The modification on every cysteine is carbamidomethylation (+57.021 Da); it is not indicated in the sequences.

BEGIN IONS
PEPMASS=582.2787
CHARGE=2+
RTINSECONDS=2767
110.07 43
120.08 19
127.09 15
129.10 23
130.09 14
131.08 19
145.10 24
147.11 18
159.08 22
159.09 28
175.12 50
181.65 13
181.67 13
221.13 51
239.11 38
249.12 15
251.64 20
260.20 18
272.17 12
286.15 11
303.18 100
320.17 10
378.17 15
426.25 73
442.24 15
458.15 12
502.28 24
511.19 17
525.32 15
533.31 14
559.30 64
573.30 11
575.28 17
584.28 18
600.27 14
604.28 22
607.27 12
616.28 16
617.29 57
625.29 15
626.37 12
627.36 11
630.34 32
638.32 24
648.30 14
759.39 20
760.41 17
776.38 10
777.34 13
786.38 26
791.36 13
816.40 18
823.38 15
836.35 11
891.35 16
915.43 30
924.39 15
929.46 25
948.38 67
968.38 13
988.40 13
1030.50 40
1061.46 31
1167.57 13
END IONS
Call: TFECTVPPGR
Conf.: very high
Matched intensity: 20%
Backbone bonds with an ion: 6 of 9
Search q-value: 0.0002
Protein: Conserved protein (Rv3038c, I6YAZ1)
Residues: 274-283
Taxon: Mycobacterium tuberculosis
Observed mass: 1162.543 Da
Residues whose order the peaks leave open: T1-F2, P7-G9
Annotation:
175.12,y1
426.25,y4
525.32,y5
626.37,y6
786.38,y7
915.43,y8
249.12,b2
378.17,b3
221.13,a2
120.08,imm(F)
Probably mixed in: TGDEIHTSM(ox)EAGPMVR (3+), giving b2 159.08, y4 502.28, y5 559.30, y6 630.34, y7 759.39, b9 988.40

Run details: The analysed material came from Mycobacterium tuberculosis H37Rv. Cultures induced with anhydrotetracycline 36 h, labelled with azidohomoalanine 12 h; newly synthesized proteins captured on alkyne click-chemistry resin, on-column trypsin digestion; label-free LC-MS/MS on Orbitrap Eclipse. Proteins were subjected to digestion with trypsin. The peptides were measured on Orbitrap Eclipse.